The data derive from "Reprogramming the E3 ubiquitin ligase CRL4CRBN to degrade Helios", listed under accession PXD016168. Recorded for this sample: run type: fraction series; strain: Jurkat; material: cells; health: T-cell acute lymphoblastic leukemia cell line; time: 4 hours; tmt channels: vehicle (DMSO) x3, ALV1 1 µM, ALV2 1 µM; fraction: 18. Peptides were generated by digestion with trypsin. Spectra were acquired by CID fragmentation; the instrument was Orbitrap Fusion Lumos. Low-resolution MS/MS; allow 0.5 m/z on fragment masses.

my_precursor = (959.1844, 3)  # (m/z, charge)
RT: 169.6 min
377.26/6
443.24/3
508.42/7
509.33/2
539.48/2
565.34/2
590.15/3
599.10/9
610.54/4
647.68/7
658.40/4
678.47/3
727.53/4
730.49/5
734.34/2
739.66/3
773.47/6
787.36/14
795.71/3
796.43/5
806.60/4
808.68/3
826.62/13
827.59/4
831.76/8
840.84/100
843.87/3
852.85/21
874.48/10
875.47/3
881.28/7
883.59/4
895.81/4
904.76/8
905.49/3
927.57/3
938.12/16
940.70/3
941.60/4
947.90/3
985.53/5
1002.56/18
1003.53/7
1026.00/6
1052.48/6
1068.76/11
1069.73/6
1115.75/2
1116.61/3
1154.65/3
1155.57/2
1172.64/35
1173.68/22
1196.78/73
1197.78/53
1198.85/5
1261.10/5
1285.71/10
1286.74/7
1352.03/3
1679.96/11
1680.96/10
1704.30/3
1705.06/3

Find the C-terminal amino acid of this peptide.
Histidine, i.e. H.

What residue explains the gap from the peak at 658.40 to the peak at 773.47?
The residue matching the gap of 115.07 is aspartate (D), residue mass 115.03.

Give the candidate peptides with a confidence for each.
* [+229.1629]-PVLSTVGGQQPPSLIGIQTDSQSSLH (confidence 0.99)

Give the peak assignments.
{"y4": 443.24, "b3": 539.48, "b10^2+": 599.10, "y6": 658.40, "b5": 727.53, "b13-H2O^2+": 730.49, "b13^2+": 739.66, "y7": 773.47, "b14-H2O^2+": 787.36, "b6-H2O": 808.68, "b6": 826.62, "b6 isotope": 827.59, "y16^2+": 840.84, "b15^2+": 852.85, "y8": 874.48, "y8 isotope": 875.47, "b16^2+": 881.28, "b7": 883.59, "y17^2+": 904.76, "b8": 940.70, "y9-NH3": 985.53, "y9": 1002.56, "y9 isotope": 1003.53, "b9": 1068.76, "b9 isotope": 1069.73, "y10": 1115.75, "y22-H2O^2+": 1116.61, "y11-H2O": 1154.65, "y11": 1172.64, "y11 isotope": 1173.68, "b10": 1196.78, "b10 isotope": 1197.78, "y12": 1285.71, "y12 isotope": 1286.74, "y16": 1679.96, "y16 isotope": 1680.96}

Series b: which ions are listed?
b3, b5, b6, b7, b8, b9, b10, b13, b15 and b16.